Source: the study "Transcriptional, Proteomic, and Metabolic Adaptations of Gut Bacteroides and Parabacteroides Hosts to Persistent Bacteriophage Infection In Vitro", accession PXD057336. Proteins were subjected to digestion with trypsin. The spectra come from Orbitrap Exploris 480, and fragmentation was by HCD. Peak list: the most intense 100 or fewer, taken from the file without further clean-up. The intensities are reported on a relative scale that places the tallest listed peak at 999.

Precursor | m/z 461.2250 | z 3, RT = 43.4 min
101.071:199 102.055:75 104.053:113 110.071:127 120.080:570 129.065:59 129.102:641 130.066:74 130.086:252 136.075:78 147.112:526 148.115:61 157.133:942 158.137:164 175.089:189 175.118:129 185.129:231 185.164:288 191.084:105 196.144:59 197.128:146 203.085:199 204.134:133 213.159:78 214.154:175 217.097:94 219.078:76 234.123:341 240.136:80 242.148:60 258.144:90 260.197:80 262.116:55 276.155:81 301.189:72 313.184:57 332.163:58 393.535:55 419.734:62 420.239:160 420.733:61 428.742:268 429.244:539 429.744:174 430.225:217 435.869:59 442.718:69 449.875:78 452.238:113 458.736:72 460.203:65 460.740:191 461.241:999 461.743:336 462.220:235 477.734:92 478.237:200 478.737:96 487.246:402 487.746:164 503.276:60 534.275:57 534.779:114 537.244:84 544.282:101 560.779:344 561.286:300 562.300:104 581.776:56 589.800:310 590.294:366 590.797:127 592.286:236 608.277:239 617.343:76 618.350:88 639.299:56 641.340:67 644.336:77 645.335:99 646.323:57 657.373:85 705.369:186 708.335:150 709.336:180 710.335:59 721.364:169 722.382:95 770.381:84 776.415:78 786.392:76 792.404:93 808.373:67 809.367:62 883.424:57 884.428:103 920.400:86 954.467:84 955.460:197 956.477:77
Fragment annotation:
147.11  y1 +K
204.13  y2 +G
722.38  y6
430.23  y7++ +H
458.74  y8++ +G
487.25  y9++ +G
560.78  y10++ +F
262.12  b2 +NF
129.10  y1-H2O
130.09  y1-NH3
478.24  y9-H2O++
234.12  a2
102.06  imm. E
110.07  imm. H
120.08  imm. F
148.12  y1 isotope
478.74  y9-H2O++ isotope
487.75  y9++ isotope
561.29  y10++ isotope
Likeliest peptide: NFFGGHNFKEGK (99%)
PTMs: none
Precursor mass error: -3.1 ppm
Cleavages seen: 7 of 11
Precursor neutral mass: 1380.653 Da